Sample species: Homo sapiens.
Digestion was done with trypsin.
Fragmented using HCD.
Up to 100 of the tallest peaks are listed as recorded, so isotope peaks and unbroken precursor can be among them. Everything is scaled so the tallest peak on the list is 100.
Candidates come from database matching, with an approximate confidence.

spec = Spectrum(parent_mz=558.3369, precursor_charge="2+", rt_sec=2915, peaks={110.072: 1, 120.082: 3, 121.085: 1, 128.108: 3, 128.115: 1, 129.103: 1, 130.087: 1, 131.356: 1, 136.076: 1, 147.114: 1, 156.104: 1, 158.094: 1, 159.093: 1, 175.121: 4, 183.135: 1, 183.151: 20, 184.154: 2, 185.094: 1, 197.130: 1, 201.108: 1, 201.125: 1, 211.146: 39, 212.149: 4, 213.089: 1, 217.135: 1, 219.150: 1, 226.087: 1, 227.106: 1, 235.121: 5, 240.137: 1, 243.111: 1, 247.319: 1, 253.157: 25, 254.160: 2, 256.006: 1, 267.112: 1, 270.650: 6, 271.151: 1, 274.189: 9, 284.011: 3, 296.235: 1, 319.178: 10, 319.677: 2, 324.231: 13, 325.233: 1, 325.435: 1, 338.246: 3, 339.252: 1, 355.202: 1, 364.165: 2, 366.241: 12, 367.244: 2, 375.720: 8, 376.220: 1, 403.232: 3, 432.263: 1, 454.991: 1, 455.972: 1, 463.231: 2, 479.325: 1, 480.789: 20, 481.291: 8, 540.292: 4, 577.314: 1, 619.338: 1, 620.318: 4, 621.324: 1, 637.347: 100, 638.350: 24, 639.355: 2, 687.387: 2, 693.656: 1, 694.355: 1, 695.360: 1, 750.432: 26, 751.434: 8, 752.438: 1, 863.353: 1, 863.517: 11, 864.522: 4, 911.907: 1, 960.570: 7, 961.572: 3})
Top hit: (ac)-LPLLPHEVR (confidence 99%)
Mods: acetylation on the N-terminus
Molecular formula: C52H86N14O13
Calculated mass: 1114.6499 Da
Mass error: +8.4 ppm
Bonds covered: 8 of 8
Source protein: ATPase GET3 (GET3, O43681)
Residues: 318-326
Species: Homo sapiens
Neutral mass: 1114.659 Da
Residues the ladder does not order: none
Labelled peaks: 110.072 -> imm H | 128.108 -> a1 | 156.104 -> b1 | 158.094 -> y1-17 | 175.121 -> y1 | 183.151 -> internal-PL-28 | 184.154 -> internal-PL-28 13C | 211.146 -> internal-PL | 212.149 -> internal-PL 13C | 235.121 -> internal-PH | 253.157 -> b2 | 254.160 -> b2 13C | 267.112 -> internal-HE | 270.650 -> y4^2+ | 271.151 -> y4^2+ 13C | 274.189 -> y2 | 319.178 -> y5^2+ | 319.677 -> y5^2+ 13C | 324.231 -> internal-PLL | 325.233 -> internal-PLL 13C | 338.246 -> a3 | 339.252 -> a3 13C | 364.165 -> internal-PHE | 366.241 -> b3 | 367.244 -> b3 13C | 375.720 -> y6^2+ | 376.220 -> y6^2+ 13C | 403.232 -> y3 | 432.263 -> y7^2+ | 463.231 -> internal-PHEV | 479.325 -> b4 | 480.789 -> y8^2+ | 481.291 -> y8^2+ 13C | 540.292 -> y4 | 619.338 -> y5-18 | 620.318 -> y5-17 | 621.324 -> y5-17 13C | 637.347 -> y5 | 638.350 -> y5 13C | 639.355 -> y5 13C2 | 687.387 -> internal-PLLPHE | 750.432 -> y6 | 751.434 -> y6 13C | 752.438 -> y6 13C2 | 863.517 -> y7 | 864.522 -> y7 13C | 960.570 -> y8 | 961.572 -> y8 13C